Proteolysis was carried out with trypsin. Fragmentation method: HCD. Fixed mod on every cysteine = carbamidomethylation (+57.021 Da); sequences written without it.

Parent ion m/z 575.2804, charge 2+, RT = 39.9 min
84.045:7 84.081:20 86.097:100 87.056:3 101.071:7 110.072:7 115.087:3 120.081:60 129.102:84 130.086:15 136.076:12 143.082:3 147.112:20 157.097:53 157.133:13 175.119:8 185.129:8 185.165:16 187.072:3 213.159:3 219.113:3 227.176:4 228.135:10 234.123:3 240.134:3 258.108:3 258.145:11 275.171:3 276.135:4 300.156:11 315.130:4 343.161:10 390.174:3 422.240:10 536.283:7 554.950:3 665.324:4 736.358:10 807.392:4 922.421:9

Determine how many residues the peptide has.
10 residues.

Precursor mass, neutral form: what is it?
Applying (m/z − 1.00728) × 2 yields 1148.546 Da.

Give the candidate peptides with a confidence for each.
[Carbamyl]-LADAAENFQK [very strong]

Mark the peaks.
| m/z | ion |
|---|---|
| 84.05 | E-H2O immonium |
| 84.08 | K-NH3 immonium |
| 86.10 | L/I immonium |
| 87.06 | N immonium |
| 101.07 | Q immonium |
| 115.09 | AA-CO internal |
| 120.08 | F immonium |
| 129.10 | a_1 |
| 130.09 | y_1-NH3 |
| 143.08 | AA internal |
| 147.11 | y_1 |
| 157.10 | b_1 |
| 187.07 | AD internal |
| 228.14 | b_2 |
| 258.11 | ADA internal |
| 258.15 | y_2-NH3 |
| 275.17 | y_2 |
| 276.14 | FQ internal |
| 315.13 | AEN internal |
| 343.16 | b_3 |
| 390.17 | NFQ internal |
| 422.24 | y_3 |
| 536.28 | y_4 |
| 665.32 | y_5 |
| 736.36 | y_6 |
| 807.39 | y_7 |
| 922.42 | y_8 |

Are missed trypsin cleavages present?
Zero.